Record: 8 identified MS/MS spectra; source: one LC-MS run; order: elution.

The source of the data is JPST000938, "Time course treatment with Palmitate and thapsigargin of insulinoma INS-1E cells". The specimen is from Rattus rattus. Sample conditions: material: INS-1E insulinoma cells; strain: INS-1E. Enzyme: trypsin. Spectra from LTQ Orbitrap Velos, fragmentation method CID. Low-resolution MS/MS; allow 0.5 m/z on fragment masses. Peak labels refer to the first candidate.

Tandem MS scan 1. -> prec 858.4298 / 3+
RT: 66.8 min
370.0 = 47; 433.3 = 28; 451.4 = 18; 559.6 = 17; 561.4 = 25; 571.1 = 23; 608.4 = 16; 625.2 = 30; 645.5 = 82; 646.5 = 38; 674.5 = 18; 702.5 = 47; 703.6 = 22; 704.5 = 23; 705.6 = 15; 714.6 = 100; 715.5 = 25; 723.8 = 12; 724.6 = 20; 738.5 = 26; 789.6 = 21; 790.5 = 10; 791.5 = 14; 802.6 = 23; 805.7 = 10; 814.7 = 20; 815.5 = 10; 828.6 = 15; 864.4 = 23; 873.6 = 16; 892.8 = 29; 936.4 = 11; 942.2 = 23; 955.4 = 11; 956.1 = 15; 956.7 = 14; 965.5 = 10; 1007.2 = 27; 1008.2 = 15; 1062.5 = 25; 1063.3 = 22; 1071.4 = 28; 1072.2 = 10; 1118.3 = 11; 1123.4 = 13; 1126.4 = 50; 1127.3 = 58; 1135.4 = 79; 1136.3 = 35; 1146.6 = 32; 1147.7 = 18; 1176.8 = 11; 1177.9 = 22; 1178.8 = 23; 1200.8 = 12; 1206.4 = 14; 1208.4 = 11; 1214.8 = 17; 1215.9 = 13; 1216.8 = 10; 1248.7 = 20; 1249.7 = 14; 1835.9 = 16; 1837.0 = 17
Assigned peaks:
- 714.6: y12^2
- 370.0: y5^2
- 1146.6: b8
- 1071.4: y19^2
- 433.3: b1
- 1007.2: y18^2
- 738.5: y5
- 561.4: b2
- 571.1: y9^2
- 802.6: b4
- 674.5: b3
- 1147.7: b8 M+1
- 1837.0: b15 M+1
- 1835.9: b15
- 608.4: y4-17
- 873.6: b5
- 791.5: y14-18^2
- 965.5: y7-17
Possible peptides: {"(+304.21)-QQLQATGDASESAEDIFFRR": "90%"}
Molecular formula: C103[13C]7H173N32[15N]O38
Calculated monoisotopic mass: 2572.2824 Da
Mass error: -5.8 ppm
Intensity explained: 32%
Cleavages seen: 8 of 19
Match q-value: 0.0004

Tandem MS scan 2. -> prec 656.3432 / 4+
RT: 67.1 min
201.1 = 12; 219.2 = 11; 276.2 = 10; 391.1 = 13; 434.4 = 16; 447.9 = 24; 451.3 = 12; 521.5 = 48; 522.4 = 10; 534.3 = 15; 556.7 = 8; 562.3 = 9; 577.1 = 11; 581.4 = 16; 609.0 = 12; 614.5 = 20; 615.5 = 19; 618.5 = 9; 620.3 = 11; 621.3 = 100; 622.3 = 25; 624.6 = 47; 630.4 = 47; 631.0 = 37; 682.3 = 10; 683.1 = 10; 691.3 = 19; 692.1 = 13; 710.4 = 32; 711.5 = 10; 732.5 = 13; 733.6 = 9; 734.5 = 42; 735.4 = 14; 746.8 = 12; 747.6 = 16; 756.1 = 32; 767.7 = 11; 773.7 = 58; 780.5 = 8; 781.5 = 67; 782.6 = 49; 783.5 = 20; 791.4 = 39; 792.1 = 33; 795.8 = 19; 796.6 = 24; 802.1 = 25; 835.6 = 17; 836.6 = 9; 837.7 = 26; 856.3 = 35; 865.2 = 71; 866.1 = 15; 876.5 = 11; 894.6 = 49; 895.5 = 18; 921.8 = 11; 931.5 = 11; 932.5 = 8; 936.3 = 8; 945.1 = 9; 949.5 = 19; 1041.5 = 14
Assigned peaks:
- 621.3: y5
- 865.2: y12^2
- 781.5: b4
- 894.6: b5 or b10^2
- 734.5: y6
- 791.4: y11^2
- 710.4: b3
- 756.1: y10^2
- 837.7: b9^2
- 622.3: y5 M+1
- 949.5: y8
- 434.4: b1
- 581.4: b2
- 534.3: y4
- 735.4: y6 M+1
- 1041.5: b6
- 921.8: y13^2
- 876.5: b5-18
- 276.2: y2
- 711.5: b3 M+1
- 945.1: b11^2
Possible peptides: {"(+304.21)-EFEALM(+15.99)AEK(+304.21)NTLSEETR": "99%"}
Molecular formula: C98[13C]14H184N28[15N]2O39S
Calculated monoisotopic mass: 2621.3468 Da
Mass error: -1.2 ppm
Intensity explained: 43%
Cleavages seen: 12 of 16
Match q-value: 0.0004

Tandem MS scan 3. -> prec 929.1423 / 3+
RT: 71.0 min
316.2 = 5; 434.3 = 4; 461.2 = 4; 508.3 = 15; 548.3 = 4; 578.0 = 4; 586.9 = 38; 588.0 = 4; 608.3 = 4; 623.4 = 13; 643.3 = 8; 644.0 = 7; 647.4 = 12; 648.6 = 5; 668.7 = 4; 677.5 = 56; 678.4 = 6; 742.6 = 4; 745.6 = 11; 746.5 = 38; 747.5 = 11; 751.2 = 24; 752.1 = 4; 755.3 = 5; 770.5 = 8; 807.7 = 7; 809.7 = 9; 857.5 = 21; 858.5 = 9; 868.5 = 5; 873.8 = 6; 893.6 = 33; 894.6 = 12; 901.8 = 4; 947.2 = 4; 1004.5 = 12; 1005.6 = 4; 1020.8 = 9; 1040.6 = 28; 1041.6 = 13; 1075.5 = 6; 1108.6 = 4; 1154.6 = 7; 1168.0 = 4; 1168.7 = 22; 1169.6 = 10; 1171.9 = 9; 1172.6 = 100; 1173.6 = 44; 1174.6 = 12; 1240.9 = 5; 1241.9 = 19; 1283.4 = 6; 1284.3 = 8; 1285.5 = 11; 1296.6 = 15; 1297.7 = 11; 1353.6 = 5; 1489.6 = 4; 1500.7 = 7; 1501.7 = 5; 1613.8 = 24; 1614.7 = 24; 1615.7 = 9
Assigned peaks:
- 1172.6: y8
- 677.5: b9^2
- 1173.6: y8 M+1
- 586.9: y8^2
- 746.5: b4
- 893.6: b5
- 1040.6: b6
- 1613.8: b11
- 1614.7: b11 M+1
- 751.2: b10^2
- 1168.7: b7
- 857.5: y5
- 1296.6: b8
- 508.3: y2
- 1041.6: b6 M+1
- 623.4: y3
- 1004.5: y6
- 894.6: b5 M+1
- 647.4: b3
- 745.6: y11^2
- 747.5: b4 M+1
- 1297.7: b8 M+1
- 1169.6: b7 M+1
- 1020.8: y15^2
- 858.5: y5 M+1
- 809.7: y12^2
- 770.5: y4
- 643.3: y9^2
- 807.7: b11^2
- 1154.6: y8-18
- 1500.7: b10
- 1075.5: y7
- 1353.6: b9
- 1501.7: b10 M+1
- 434.3: b1
- 548.3: b2
- 1005.6: y6 M+1
- 947.2: y14^2
Possible peptides: {"(+304.21)-ENVVFFQQGM(+15.99)LPAM(+15.99)SFDGK(+304.21)": "99%"}
Molecular formula: C111[13C]14H193N29[15N]2O36S2
Calculated monoisotopic mass: 2784.4076 Da
Mass error: -0.9 ppm
Intensity explained: 81%
Cleavages seen: 17 of 18
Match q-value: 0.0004

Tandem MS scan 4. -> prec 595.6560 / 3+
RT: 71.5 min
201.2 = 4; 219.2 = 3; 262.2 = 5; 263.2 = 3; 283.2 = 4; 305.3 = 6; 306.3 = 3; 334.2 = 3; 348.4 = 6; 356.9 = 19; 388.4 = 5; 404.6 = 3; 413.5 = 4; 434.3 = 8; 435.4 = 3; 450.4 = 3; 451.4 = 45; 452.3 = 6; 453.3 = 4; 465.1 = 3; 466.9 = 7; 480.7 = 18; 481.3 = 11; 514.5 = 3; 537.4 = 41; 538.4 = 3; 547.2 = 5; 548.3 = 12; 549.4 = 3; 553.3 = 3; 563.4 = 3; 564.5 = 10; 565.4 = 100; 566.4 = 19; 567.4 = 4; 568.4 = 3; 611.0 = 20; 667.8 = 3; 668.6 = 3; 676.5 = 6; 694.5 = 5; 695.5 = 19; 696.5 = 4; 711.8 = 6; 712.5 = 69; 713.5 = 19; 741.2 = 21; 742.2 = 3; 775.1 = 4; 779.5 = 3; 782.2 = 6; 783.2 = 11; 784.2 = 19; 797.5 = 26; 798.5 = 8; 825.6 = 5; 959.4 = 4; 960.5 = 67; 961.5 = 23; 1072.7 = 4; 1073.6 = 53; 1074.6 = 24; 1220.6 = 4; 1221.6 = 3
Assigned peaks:
- 565.4: y2
- 712.5: y3
- 960.5: b5
- 1073.6: b6
- 451.4: y1
- 537.4: b6^2
- 797.5: b4
- 1074.6: b6 M+1
- 961.5: b5 M+1
- 611.0: b7^2
- 713.5: y3 M+1
- 356.9: y3^2
- 695.5: y3-17
- 566.4: y2 M+1
- 480.7: b5^2
- 548.3: y2-17
- 434.3: b1
- 798.5: b4 M+1
- 676.5: y8^2
- 452.3: y1 M+1
- 825.6: y4
- 694.5: y3-18
- 1220.6: b7
- 696.5: y3-17 M+1
- 413.5: y4^2
- 283.2: y2^2
- 553.3: a2
- 549.4: y2-17 M+1
- 1221.6: b7 M+1
- 435.4: b1 M+1
- 563.4: b2-18
Possible peptides: {"(+304.21)-EFTDYLFNK(+304.21)": "90%"}
Molecular formula: C70[13C]14H125N17[15N]2O23
Calculated monoisotopic mass: 1783.9606 Da
Mass error: -8.1 ppm
Intensity explained: 77%
Cleavages seen: 6 of 8
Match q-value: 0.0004

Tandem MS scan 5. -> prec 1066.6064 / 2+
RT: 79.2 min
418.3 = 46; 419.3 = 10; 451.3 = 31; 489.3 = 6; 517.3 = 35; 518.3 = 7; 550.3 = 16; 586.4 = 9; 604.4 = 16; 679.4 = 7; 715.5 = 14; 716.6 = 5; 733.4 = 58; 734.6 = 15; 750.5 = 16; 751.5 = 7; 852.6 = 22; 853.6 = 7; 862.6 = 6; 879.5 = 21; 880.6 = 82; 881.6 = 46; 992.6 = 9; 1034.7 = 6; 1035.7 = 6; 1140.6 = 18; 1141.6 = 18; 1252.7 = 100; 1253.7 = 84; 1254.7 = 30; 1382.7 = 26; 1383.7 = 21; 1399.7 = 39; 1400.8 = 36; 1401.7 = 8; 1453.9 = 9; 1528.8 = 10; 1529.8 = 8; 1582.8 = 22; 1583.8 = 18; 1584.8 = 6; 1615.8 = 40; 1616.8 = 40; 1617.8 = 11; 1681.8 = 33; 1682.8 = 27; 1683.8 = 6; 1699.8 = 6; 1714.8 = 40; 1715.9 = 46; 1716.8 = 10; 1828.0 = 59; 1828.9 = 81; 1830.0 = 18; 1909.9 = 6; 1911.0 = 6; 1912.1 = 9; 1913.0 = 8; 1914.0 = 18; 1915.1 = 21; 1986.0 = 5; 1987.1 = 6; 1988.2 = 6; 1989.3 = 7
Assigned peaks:
- 1252.7: y8
- 880.6: b5
- 733.4: b4
- 418.3: b1
- 1715.9: y12 M+1
- 881.6: b5 M+1
- 1714.8: y12
- 1615.8: y11
- 1616.8: y11 M+1
- 1399.7: y9
- 1400.8: y9 M+1
- 517.3: b2
- 1681.8: b12
- 451.3: y1
- 1682.8: b12 M+1
- 1382.7: b9
- 1582.8: b11
- 852.6: a5
- 1383.7: b9 M+1
- 879.5: y5
- 1583.8: b11 M+1
- 1140.6: b7
- 550.3: y2
- 604.4: b3
- 750.5: y4
- 734.6: b4 M+1
- 715.5: b4-18
- 419.3: b1 M+1
- 1528.8: y10
- 992.6: y6
- 1453.9: b10
- 586.4: b3-18
- 1529.8: y10 M+1
- 518.3: b2 M+1
- 751.5: y4 M+1
- 679.4: y3
- 489.3: a2
- 716.6: b4-18 M+1
Possible peptides: {"(+304.21)-LVSEFPYIEAEVK(+304.21)": "99%"}
Molecular formula: C86[13C]14H158N20[15N]2O28
Calculated monoisotopic mass: 2131.2026 Da
Mass error: -2.1 ppm
Intensity explained: 69%
Cleavages seen: 11 of 12
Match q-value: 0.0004

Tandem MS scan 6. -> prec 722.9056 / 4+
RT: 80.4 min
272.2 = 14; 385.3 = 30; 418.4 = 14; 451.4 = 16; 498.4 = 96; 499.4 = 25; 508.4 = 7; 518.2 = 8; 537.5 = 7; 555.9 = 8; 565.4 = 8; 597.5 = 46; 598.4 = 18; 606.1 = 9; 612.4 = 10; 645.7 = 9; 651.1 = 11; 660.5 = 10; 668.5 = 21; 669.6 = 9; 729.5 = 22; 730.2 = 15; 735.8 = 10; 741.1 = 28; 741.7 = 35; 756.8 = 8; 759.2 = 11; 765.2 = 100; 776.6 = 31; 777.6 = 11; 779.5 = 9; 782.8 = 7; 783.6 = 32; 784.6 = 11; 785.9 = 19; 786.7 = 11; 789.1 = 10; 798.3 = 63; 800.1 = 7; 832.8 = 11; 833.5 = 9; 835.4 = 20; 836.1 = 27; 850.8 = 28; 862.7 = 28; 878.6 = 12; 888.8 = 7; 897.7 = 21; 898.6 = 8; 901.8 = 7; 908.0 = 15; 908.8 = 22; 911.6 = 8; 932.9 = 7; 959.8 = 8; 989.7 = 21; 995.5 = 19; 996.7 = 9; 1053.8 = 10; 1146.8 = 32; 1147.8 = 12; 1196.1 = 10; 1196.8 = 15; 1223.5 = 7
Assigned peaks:
- 498.4: y4
- 597.5: y5
- 783.6: y7
- 1146.8: b14^2
- 385.3: y3
- 850.8: b9^2
- 499.4: y4 M+1
- 729.5: b7^2
- 989.7: b11^2
- 668.5: y6
- 598.4: y5 M+1
- 908.0: b10^2
- 272.2: y2
- 878.6: b5
- 784.6: y7 M+1
- 651.1: y11-18^2
- 1196.1: b15^2
- 1053.8: b12^2
- 779.5: b4
- 669.6: y6 M+1
- 911.6: y8
- 932.9: y13^2
Possible peptides: {"(+304.21)-ETPFVFK(+304.21)LEDYQDAVIIPR": "99%"}
Molecular formula: C121[13C]14H210N30[15N]2O37
Calculated monoisotopic mass: 2887.5945 Da
Mass error: -0.4 ppm
Intensity explained: 41%
Cleavages seen: 13 of 18
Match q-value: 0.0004

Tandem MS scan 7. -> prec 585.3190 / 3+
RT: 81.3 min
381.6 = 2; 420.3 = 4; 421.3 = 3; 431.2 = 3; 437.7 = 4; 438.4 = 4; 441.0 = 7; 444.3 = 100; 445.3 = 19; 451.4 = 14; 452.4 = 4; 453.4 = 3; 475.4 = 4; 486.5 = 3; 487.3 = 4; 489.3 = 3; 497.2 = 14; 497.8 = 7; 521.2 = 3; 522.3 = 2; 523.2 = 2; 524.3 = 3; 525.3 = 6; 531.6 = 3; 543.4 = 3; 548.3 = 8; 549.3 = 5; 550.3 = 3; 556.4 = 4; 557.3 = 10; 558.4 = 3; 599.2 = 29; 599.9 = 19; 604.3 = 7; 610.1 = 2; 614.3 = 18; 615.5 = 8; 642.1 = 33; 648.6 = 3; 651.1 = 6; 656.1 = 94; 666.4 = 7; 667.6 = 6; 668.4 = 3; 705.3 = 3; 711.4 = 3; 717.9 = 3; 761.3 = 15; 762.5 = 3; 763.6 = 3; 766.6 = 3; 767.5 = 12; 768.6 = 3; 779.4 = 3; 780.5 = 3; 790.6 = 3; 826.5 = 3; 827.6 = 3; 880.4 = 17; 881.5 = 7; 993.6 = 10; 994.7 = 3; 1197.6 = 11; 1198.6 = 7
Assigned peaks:
- 444.3: y4
- 656.1: b9^2
- 599.2: b8^2
- 445.3: y4 M+1
- 614.3: y6
- 880.4: b5
- 761.3: y7
- 497.2: b6^2
- 767.5: b4
- 1197.6: b8
- 993.6: b6
- 557.3: y5
- 615.5: y6 M+1
- 1198.6: b8 M+1
- 604.3: b3
- 881.5: b5 M+1
- 437.7: y8^2
- 475.4: b2
- 994.7: b6 M+1
- 762.5: y7 M+1
- 768.6: b4 M+1
- 558.4: y5 M+1
Possible peptides: {"(+304.21)-AVEYLLM(+15.99)GIPGDR": "99%"}
Molecular formula: C71[13C]7H128N19[15N]O23S
Calculated monoisotopic mass: 1752.9387 Da
Mass error: -2.0 ppm
Intensity explained: 65%
Cleavages seen: 8 of 12
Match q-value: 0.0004

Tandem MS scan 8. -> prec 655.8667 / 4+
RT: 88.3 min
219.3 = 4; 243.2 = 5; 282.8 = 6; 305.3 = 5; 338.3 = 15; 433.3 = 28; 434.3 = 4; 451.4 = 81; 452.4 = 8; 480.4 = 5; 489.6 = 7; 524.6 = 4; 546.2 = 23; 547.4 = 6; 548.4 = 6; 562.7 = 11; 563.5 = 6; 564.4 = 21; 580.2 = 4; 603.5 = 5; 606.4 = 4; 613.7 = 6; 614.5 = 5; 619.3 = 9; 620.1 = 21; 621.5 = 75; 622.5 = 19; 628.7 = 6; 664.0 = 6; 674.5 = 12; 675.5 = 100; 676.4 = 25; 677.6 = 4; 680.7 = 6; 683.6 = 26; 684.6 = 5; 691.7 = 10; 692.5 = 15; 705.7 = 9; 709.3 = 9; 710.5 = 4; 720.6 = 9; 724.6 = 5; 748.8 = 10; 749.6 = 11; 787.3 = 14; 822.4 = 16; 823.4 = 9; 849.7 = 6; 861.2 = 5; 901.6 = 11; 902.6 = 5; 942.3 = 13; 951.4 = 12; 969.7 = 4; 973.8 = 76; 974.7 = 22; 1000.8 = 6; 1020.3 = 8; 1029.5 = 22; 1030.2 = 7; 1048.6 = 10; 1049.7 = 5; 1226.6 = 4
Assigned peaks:
- 675.5: b3
- 451.4: y1
- 973.8: y14^2
- 621.5: y3
- 433.3: b1
- 683.6: b9-18^2
- 676.4: b3 M+1
- 564.4: y2
- 622.5: y3 M+1
- 822.4: b11^2
- 338.3: b3^2
- 692.5: b9^2
- 787.3: y11^2
- 942.3: b13-18^2
- 951.4: b13^2
- 901.6: b5
- 1048.6: b6
- 748.8: b10^2
- 720.6: y4
- 619.3: y8^2
- 705.7: y10^2
- 1020.3: b15-18^2
- 452.4: y1 M+1
- 849.7: y5
- 282.8: y2^2
- 902.6: b5 M+1
- 1049.7: b6 M+1
- 603.5: y3-18
Possible peptides: {"(+304.21)-QLEPEFYTALFQEVGLK(+304.21)": "99%"}
Molecular formula: C109[13C]14H190N26[15N]2O34
Calculated monoisotopic mass: 2619.4410 Da
Mass error: -1.2 ppm
Intensity explained: 69%
Cleavages seen: 13 of 16
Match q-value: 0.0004